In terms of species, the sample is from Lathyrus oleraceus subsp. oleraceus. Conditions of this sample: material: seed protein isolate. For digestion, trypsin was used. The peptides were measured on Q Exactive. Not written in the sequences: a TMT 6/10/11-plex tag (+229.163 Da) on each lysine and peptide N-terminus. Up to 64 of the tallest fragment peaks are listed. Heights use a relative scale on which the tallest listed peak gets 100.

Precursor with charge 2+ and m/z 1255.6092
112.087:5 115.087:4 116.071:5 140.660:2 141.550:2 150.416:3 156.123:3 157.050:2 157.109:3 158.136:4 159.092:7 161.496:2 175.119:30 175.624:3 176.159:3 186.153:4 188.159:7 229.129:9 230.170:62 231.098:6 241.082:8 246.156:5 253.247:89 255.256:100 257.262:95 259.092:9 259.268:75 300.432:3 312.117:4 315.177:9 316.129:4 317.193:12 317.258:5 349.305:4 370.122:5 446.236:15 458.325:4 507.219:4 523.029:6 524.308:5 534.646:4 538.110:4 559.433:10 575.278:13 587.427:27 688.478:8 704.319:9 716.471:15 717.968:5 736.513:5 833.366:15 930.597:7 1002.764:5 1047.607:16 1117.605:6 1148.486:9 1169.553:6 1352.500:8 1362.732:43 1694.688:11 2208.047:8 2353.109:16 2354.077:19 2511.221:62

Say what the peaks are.
175.119: y1+; 246.156: y2+; 317.193: y3+; 446.236: y4+; 575.278: y5+; 704.319: y6+; 833.366: y7+; 1148.486: y9+; 587.427: b1+; 716.471: b2+; 1047.607: b5+; 1362.732: b7+; 157.109: y1-H2O+; 229.129: y2-NH3+; 559.433: a1+; 688.478: a2+; 112.087: Imm-R-NH3; 159.092: Imm-W; 230.170: intact tag

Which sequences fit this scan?
1. KETTEWEWEEEEEAAR | high

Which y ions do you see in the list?
y1, y2, y3, y4, y5, y6, y7 and y9.